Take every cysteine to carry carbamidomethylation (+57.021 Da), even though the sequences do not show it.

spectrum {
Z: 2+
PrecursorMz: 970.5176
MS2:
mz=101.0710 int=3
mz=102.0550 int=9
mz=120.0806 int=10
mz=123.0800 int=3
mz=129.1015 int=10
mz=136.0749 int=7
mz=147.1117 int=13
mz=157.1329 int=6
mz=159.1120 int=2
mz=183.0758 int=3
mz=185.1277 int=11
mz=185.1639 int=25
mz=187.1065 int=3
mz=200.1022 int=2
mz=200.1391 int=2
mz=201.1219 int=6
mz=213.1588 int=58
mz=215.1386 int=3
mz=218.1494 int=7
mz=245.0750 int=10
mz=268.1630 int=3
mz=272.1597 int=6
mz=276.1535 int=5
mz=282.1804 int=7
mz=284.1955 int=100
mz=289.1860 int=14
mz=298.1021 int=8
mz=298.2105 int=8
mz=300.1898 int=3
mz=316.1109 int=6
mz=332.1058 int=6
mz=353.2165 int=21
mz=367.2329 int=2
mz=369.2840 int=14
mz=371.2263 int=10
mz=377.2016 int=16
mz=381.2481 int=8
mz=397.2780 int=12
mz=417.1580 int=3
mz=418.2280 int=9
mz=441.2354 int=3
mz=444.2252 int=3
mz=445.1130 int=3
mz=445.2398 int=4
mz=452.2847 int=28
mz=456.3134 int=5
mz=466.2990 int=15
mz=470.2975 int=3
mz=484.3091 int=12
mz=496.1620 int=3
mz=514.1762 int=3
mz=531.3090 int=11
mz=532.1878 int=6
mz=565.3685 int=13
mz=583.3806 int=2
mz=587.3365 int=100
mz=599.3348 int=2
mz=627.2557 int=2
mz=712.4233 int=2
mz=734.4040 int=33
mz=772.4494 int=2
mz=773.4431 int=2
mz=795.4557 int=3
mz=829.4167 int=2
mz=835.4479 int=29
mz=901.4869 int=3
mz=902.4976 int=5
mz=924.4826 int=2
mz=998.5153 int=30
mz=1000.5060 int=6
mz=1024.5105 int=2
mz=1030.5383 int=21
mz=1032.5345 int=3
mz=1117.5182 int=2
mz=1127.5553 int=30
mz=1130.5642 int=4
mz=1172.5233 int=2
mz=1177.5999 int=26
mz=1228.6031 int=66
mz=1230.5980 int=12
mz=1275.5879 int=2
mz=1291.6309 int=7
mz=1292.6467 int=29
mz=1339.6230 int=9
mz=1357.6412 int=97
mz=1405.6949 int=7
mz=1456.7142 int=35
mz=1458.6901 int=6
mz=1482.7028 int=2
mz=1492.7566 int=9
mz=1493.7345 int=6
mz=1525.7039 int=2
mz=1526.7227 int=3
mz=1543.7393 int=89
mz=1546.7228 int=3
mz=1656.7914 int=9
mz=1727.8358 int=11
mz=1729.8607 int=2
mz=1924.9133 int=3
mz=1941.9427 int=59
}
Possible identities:
* VLALSVETEYTFPLTEK	firm, 99%
PTMs: none; Calculated monoisotopic mass: 1939.0190 Da; Bonds covered: 14 of 16; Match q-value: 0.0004; Protein: Large ribosomal subunit protein uL10 (Rplp0, P14869); Organism: Mus musculus
What each peak is: 102.0550: imm. E | 120.0806: imm. F | 129.1015: y1-H2O | 136.0749: imm. Y | 147.1117: y1 | 157.1329: internal-LA-CO | 159.1120: internal-SV-CO | 185.1277: internal-LA | 185.1639: a2 | 187.1065: internal-SV | 201.1219: internal-LS | 213.1588: b2 | 215.1386: internal-LT | 272.1597: internal-ALS | 276.1535: y2 | 282.1804: internal-LSV-H2O | 284.1955: b3 | 298.2105: internal-LAL | 300.1898: internal-LSV | 369.2840: a4 | 371.2263: internal-ALSV | 377.2016: y3 | 397.2780: b4 | 441.2354: internal-PLTE | 456.3134: a5 | 466.2990: b5-H2O | 484.3091: b5 | 565.3685: b6-H2O | 583.3806: b6 | 587.3365: y5 | 712.4233: b7 | 734.4040: y6 | 795.4557: b8-H2O | 835.4479: y7 | 998.5153: y8 | 1127.5553: y9 | 1228.6031: y10 | 1339.6230: y11-H2O | 1357.6412: y11 | 1456.7142: y12 | 1526.7227: y13-NH3 | 1543.7393: y13

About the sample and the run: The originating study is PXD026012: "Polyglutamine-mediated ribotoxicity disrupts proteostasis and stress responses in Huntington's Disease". Species listed for the study: Homo sapiens and Mus musculus. The sample: method: HCD, Orbitrap MS/MS peak list (MaxQuant). The sample was digested using trypsin. Fragments with a clear isotope pattern were recalculated as singly charged ions.